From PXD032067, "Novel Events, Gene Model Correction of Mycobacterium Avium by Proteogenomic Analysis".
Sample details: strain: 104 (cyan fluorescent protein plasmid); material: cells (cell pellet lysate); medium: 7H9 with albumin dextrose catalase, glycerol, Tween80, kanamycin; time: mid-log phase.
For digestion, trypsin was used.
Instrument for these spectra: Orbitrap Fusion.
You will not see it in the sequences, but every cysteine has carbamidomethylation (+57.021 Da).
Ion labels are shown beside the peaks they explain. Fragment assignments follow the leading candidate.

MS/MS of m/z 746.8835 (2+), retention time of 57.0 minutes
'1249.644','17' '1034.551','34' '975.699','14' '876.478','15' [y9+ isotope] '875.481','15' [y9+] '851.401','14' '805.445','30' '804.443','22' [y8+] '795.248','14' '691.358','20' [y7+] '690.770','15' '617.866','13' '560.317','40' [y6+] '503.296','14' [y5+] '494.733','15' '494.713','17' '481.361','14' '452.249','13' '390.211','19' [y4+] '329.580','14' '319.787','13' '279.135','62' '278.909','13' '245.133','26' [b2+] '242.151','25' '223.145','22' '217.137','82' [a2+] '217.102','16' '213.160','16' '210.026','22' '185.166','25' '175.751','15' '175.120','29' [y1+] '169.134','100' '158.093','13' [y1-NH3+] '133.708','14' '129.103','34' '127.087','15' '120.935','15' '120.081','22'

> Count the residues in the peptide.
Its length is 16 residues.

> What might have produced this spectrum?
IMSGAGTALMGIGSAR, 0.99

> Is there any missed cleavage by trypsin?
There are none.